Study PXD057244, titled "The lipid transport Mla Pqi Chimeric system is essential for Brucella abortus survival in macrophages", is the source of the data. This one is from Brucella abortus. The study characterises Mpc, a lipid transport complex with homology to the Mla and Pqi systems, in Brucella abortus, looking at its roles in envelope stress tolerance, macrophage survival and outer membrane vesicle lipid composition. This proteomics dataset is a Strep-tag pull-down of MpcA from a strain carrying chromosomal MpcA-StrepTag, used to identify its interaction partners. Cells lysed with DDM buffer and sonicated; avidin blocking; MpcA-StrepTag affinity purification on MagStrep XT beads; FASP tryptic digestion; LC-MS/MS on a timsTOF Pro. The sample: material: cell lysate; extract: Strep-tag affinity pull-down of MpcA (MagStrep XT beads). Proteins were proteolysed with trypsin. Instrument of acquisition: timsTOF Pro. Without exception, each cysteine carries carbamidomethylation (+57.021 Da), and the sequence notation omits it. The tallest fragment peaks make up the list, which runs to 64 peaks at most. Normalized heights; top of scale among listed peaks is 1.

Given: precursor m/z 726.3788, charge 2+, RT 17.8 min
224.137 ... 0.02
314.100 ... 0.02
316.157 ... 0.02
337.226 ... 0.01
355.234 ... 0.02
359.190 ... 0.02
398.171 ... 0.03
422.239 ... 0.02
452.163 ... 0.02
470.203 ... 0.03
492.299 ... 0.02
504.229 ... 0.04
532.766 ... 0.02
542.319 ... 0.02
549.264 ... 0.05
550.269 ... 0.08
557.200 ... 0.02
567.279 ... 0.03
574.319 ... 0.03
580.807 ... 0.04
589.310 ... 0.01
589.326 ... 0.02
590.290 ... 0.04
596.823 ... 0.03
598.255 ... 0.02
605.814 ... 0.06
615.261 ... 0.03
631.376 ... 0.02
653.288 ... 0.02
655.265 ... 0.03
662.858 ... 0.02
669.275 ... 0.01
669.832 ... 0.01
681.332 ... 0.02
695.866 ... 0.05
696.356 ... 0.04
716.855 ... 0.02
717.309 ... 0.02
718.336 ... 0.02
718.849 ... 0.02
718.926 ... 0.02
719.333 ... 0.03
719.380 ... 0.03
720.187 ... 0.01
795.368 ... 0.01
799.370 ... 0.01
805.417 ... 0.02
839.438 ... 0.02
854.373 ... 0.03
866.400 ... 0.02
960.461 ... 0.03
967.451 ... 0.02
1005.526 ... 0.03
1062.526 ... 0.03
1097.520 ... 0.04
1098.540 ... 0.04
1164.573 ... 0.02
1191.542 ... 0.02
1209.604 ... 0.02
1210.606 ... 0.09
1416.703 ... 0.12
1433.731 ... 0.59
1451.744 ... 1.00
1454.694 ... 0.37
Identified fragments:
y9	960.461
y10	1097.520
y10²⁺	549.264
y11	1210.606
y11²⁺	605.814
b3	355.234
b4	492.299
b2-H2O	224.137
b3-H2O	337.226
b5-H2O	589.310
b5-NH3	590.290
b10-H2O	1062.526
p	1451.744
Peptide matches:
  QIIHDTDSIGQPK 0.90
Mods: none
Molecular formula: C62H102N18O22
Backbone bonds with an ion: 3 of 12
Source protein: Molybdopterin-synthase adenylyltransferase (moeB, Q57G07)
Residues: 82-94
Measured neutral mass: 1450.743 Da
Order not fixed by the main ion series: Q1-I2, D5-K13